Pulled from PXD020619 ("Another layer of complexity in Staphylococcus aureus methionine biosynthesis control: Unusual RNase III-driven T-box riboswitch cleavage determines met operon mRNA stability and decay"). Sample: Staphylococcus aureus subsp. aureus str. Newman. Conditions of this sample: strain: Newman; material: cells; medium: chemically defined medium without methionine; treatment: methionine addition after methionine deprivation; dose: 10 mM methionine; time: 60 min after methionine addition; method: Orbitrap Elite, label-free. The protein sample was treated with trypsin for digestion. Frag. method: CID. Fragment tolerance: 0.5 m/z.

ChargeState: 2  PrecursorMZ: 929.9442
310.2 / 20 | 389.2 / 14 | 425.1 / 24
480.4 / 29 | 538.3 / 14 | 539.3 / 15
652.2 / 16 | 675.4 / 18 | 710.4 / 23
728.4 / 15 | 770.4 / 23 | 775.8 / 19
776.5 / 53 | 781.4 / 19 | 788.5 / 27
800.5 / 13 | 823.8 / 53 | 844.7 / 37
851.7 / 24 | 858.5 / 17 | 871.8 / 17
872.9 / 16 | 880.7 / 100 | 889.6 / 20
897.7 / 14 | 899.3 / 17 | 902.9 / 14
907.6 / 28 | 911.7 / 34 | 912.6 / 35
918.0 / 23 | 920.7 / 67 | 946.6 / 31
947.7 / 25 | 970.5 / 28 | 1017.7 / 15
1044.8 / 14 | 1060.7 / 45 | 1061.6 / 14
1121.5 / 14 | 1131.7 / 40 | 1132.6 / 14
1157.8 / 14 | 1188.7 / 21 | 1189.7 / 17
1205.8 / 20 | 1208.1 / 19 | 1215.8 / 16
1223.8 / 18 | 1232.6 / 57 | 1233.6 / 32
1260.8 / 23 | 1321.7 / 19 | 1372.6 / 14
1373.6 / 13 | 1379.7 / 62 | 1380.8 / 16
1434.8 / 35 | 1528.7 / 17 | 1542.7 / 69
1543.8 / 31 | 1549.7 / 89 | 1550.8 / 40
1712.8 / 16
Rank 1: [Carbamidomethyl]-VC[Carbamidomethyl]YFTANGITHIDYK - 0.70
Precursor neutral mass: 1857.874 Da
Fragment annotation: 1549.7 b13, 1542.7 y13, 920.7 prec-H2O++, 1379.7 y12, 1232.6 y11, 776.5 y6, 1060.7 y9, 1550.8 b13 isotope, 1131.7 y10, 1434.8 b12, 1233.6 y11 isotope, 946.6 y8, 1543.8 y13 isotope, 480.4 b3, 970.5 b8, 425.1 y3, 710.4 b5-H2O, 310.2 y2, 889.6 y7, 1321.7 b11, 781.4 b6-H2O, 675.4 y5, 1712.8 b14, 1380.8 y12 isotope, 728.4 b5, 1132.6 y10 isotope, 1061.6 y9 isotope, 538.3 y4